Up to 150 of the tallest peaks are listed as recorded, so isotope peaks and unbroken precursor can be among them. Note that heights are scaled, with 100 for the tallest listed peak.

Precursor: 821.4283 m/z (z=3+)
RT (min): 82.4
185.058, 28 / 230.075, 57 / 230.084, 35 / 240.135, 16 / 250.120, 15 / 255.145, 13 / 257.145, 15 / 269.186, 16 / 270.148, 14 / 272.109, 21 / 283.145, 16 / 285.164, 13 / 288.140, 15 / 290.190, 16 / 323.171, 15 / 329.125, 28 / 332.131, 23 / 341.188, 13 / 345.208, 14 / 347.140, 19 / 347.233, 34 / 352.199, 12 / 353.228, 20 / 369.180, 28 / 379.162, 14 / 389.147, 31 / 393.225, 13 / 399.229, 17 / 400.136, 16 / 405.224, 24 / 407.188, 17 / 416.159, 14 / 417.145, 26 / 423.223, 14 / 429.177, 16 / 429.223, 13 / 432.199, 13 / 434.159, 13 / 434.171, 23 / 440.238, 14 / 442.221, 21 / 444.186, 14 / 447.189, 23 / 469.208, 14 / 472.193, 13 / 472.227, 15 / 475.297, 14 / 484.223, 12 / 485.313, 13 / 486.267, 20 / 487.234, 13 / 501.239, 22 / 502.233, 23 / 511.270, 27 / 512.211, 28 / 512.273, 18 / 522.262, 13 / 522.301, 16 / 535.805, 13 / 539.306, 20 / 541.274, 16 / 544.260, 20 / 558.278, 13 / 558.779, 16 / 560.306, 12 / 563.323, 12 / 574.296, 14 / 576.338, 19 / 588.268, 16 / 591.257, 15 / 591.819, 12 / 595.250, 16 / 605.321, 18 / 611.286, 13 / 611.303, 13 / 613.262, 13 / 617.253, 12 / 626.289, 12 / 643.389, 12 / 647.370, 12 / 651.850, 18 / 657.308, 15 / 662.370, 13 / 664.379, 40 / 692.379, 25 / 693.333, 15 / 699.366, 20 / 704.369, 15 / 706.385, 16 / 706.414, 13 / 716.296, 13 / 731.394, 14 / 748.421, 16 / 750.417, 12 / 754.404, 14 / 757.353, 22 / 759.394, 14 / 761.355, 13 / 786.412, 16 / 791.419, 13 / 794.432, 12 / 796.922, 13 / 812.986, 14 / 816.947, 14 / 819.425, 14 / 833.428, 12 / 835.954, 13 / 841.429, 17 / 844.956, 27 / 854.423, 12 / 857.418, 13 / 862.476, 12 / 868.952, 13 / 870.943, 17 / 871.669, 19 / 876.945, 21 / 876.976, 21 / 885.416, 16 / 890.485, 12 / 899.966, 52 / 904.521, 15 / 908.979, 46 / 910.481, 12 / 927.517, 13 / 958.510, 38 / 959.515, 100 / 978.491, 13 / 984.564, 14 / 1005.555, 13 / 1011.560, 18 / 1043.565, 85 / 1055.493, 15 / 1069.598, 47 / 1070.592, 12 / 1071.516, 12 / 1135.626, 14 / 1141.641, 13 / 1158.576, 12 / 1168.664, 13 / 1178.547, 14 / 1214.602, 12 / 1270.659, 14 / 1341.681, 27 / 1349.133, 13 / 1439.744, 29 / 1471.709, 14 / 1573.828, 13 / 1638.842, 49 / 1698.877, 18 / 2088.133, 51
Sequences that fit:
1. DNFGIVEGLM[Oxidation]TTVHAITATQKTV, 99%
Precursor error: +4.4 ppm
Intensity explained: 22%
Backbone bonds with an ion: 13 of 22
Neutral mass: 2461.263 Da
Fragment matches: 230.075 -> b2; 347.233 -> y3; 416.159 -> b4-H2O; 417.145 -> b4-NH3; 434.171 -> b4; 447.189 -> internal EGLM[Oxidation]; 475.297 -> y4; 576.338 -> y5; 647.370 -> y6; 731.394 -> y7-NH3; 748.421 -> y7; 757.353 -> b7-H2O; 759.394 -> y14^2; 835.954 -> y16-NH3^2; 876.976 -> y17-CH4SO^2; 899.966 -> y17-H2O^2; 908.979 -> y17^2; 958.510 -> y18^2; 1011.560 -> y20-CH4SO^2; 1043.565 -> y20^2; 1069.598 -> y10; 1070.592 -> y10 iso1; 1168.664 -> y11

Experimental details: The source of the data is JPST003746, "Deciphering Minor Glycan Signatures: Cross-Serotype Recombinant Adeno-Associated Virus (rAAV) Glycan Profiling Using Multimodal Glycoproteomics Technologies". Conditions of this sample: organism: adeno-associated virus (recombinant vector); strain: AAV serotype 5; material: purified recombinant AAV vector preparation. The enzyme used for digestion was Asp-N. Instrument for these spectra: timsTOF fleX MALDI-2.